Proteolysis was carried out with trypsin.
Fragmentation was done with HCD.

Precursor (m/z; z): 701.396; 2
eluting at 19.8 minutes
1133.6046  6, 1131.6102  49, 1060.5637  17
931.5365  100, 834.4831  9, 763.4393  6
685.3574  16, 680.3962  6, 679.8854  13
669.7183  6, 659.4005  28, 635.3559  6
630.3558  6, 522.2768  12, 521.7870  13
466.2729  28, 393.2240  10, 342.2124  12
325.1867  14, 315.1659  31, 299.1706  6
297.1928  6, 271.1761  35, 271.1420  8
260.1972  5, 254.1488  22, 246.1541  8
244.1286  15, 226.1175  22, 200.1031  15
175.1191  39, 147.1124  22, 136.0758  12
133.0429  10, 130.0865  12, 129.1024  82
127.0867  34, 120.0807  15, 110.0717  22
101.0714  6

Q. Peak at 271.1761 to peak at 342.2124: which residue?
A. gap=71.0363; residue=alanine (A); residue mass=71.0371

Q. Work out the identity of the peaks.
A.
y(1)	175.1191
y(3)	393.2240
y(4)	522.2768
y(5)	635.3559
y(6)	763.4393
y(7)	834.4831
y(8)	931.5365
y(8)(2+)	466.2729
y(9)	1060.5637
y(10)	1131.6102
y(11)(2+)	630.3558
b(2)	271.1761
b(3)	342.2124
y(9)-H2O(2+)	521.7870
b(2)-NH3	254.1488
b(3)-NH3	325.1867
internal-PAK	297.1928
imm(F)	120.0807

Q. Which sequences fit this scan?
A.
1) [+43.0058]-VKAEPAKIEAFR	confident, 99%

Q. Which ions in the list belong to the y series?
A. y1, y3, y4, y5, y6, y7, y8, y9, y10 and y11.

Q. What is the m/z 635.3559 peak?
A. It is y(5) at m/z 635.3559: the last 5 residues (IEAFR), charge 1+.